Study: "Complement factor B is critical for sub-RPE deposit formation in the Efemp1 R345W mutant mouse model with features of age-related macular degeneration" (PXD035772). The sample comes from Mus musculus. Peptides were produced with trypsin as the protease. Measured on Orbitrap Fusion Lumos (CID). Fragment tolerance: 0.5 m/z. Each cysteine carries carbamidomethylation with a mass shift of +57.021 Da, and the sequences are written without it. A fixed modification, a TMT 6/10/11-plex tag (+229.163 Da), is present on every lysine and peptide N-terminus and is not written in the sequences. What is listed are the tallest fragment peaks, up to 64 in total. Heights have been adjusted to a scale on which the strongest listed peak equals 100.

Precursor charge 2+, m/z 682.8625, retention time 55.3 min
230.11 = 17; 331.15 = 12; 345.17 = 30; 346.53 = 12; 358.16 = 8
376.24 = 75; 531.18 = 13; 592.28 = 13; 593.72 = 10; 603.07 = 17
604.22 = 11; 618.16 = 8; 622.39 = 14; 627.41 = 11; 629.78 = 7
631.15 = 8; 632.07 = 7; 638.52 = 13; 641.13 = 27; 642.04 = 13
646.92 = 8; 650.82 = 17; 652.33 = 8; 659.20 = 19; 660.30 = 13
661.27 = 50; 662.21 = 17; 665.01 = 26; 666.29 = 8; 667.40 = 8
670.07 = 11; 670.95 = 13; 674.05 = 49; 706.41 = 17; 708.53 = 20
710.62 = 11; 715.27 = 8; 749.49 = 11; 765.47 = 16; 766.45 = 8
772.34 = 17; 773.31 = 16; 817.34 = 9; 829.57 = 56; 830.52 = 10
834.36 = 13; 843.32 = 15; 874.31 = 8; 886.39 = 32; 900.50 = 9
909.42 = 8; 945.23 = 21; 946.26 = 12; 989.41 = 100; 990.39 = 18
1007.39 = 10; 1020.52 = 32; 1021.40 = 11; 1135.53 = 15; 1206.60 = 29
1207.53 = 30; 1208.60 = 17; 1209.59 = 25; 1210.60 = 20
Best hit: DWQNTDK
ID confidence: confident, 99%
Other candidates: -
Calculated mass: 1363.7138 Da | Precursor mass error: -2.4 ppm | Matched intensity: 34% | Bonds covered: 6 of 6 | Organism: Mus musculus | Precursor neutral mass: 1363.710 Da | Residues whose order the peaks leave open: none
Peak identities:
230.11 = 17 [none]; 331.15 = 12 [none]; 345.17 = 30 [b1]; 346.53 = 12 [none]; 358.16 = 8 [y1-H2O]
376.24 = 75 [y1]; 531.18 = 13 [b2]; 592.28 = 13 [y3]; 593.72 = 10 [none]; 603.07 = 17 [none]
604.22 = 11 [none]; 618.16 = 8 [none]; 622.39 = 14 [none]; 627.41 = 11 [none]; 629.78 = 7 [none]
631.15 = 8 [none]; 632.07 = 7 [none]; 638.52 = 13 [none]; 641.13 = 27 [none]; 642.04 = 13 [none]
646.92 = 8 [none]; 650.82 = 17 [none]; 652.33 = 8 [none]; 659.20 = 19 [b3]; 660.30 = 13 [none]
661.27 = 50 [none]; 662.21 = 17 [none]; 665.01 = 26 [none]; 666.29 = 8 [none]; 667.40 = 8 [none]
670.07 = 11 [none]; 670.95 = 13 [none]; 674.05 = 49 [prec-H2O(2+)]; 706.41 = 17 [y4]; 708.53 = 20 [none]
710.62 = 11 [none]; 715.27 = 8 [none]; 749.49 = 11 [none]; 765.47 = 16 [none]; 766.45 = 8 [none]
772.34 = 17 [none]; 773.31 = 16 [none]; 817.34 = 9 [none]; 829.57 = 56 [none]; 830.52 = 10 [none]
834.36 = 13 [y5]; 843.32 = 15 [none]; 874.31 = 8 [b5]; 886.39 = 32 [none]; 900.50 = 9 [none]
909.42 = 8 [none]; 945.23 = 21 [none]; 946.26 = 12 [none]; 989.41 = 100 [b6]; 990.39 = 18 [b6 iso1]
1007.39 = 10 [none]; 1020.52 = 32 [y6]; 1021.40 = 11 [y6 iso1]; 1135.53 = 15 [none]; 1206.60 = 29 [none]
1207.53 = 30 [none]; 1208.60 = 17 [none]; 1209.59 = 25 [none]; 1210.60 = 20 [none]